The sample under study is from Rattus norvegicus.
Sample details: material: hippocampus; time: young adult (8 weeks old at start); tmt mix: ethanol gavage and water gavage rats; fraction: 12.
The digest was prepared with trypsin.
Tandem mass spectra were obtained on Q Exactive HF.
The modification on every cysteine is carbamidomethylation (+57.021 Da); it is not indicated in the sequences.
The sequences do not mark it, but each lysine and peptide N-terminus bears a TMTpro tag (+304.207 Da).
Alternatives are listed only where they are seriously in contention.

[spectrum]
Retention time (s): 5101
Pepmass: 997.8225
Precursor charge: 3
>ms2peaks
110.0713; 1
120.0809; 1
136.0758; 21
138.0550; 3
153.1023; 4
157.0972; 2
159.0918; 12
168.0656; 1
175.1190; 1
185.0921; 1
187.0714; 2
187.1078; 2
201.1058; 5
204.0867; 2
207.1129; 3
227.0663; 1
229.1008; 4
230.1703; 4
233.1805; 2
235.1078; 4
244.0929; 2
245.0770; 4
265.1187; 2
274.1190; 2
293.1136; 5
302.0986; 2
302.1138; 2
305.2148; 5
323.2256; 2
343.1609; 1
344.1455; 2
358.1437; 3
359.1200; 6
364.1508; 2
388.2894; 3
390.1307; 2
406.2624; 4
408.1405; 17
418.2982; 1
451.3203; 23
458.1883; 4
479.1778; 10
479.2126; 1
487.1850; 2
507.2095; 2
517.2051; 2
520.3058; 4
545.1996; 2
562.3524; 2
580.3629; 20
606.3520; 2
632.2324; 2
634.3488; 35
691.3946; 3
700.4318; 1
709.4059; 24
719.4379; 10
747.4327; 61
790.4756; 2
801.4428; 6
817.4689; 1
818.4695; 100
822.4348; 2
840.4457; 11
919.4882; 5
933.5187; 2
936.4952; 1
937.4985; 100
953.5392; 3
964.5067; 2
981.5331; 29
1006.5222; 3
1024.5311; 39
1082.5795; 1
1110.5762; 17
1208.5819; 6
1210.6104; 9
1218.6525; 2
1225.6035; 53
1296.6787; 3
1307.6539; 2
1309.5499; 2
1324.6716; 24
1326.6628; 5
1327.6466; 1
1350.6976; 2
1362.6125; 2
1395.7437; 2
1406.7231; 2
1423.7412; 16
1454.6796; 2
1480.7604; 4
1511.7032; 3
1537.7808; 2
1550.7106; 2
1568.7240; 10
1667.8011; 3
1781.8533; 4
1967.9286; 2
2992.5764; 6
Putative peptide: TNNIAYEDVVGGEDWSPMEEK
Est. probability: 99%
Theoretical neutral mass: 2990.4465 Da | Explained intensity: 92% | Cleavages seen: 19 of 20 | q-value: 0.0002 | Observed mass: 2990.446 Da
Ion assignments:
  136.0758 immonium Y
  157.0972 VG internal
  159.0918 immonium W
  185.0921 SP internal
  187.0714 GE internal
  201.1058 PM-CO internal
  207.1129 AY-CO internal
  227.0663 ED-H2O internal
  229.1008 PM internal
  235.1078 AY internal
  244.0929 GGE internal
  245.0770 ED internal
  265.1187 YE-CO internal
  274.1190 WS internal
  293.1136 YE internal
  302.0986 GED internal
  302.1138 DW internal
  305.2148 tag ion
  343.1609 VGGE internal
  344.1455 EDV internal
  358.1437 PME internal
  359.1200 GGED internal
  364.1508 AYE internal
  390.1307 MEE internal
  406.2624 b1
  408.1405 YED internal
  451.3203 y1
  479.1778 AYED internal
  487.1850 PMEE internal
  507.2095 YEDV internal
  520.3058 b2
  562.3524 y2-H2O
  580.3629 y2
  606.3520 a3
  634.3488 b3
  691.3946 y3-H2O
  709.4059 y3
  719.4379 a4
  747.4327 b4
  790.4756 a5
  801.4428 b5-NH3
  818.4695 b5
  822.4348 y4-H2O
  840.4457 y4
  919.4882 y5-H2O
  937.4985 y5
  953.5392 a6
  964.5067 b6-NH3
  981.5331 b6
  1006.5222 y6-H2O
  1024.5311 y6
  1082.5795 a7
  1110.5762 b7
  1208.5819 b8-NH3
  1210.6104 y7
  1225.6035 b8
  1296.6787 a9
  1307.6539 b9-NH3
  1324.6716 b9
  1395.7437 a10
  1406.7231 b10-NH3
  1423.7412 b10
  1454.6796 y9
  1480.7604 b11
  1511.7032 y10
  1537.7808 b12
  1550.7106 y11-H2O
  1568.7240 y11
  1667.8011 y12
  1781.8533 b14
  1967.9286 b15